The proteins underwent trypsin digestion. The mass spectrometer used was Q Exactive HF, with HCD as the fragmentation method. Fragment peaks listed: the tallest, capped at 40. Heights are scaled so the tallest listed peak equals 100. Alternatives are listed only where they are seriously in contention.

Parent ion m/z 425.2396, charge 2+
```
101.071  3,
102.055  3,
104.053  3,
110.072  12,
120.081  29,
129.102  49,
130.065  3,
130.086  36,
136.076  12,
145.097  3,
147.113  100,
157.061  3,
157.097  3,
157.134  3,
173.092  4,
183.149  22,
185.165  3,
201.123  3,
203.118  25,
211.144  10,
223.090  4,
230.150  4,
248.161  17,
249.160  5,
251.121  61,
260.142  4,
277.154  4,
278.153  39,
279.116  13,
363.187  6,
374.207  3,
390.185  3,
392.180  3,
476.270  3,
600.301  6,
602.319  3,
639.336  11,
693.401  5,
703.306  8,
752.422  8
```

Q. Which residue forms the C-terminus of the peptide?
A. The residue is lysine (K).

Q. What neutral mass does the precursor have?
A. M = (m/z − 1.00728) × 2 = 848.465 Da.

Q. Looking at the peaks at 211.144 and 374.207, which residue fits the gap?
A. That is a gap of 163.063, so it matches tyrosine (Y) (residue mass 163.063).

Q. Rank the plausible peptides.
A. PLYIDTK
How sure: 0.99

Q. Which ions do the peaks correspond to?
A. y_1-H2O = 129.102, y_1-NH3 = 130.086, immonium Y = 136.076, y_1 = 147.113, a_2 = 183.149, b_2 = 211.144, y_2-H2O = 230.150, y_2 = 248.161, int(LY-CO) = 249.160, int(LY) = 277.154, y_3 = 363.187, b_3 = 374.207, int(YID) = 392.180, y_4 = 476.270, b_5 = 602.319, y_5 = 639.336, y_6 = 752.422

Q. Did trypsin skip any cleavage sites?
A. None.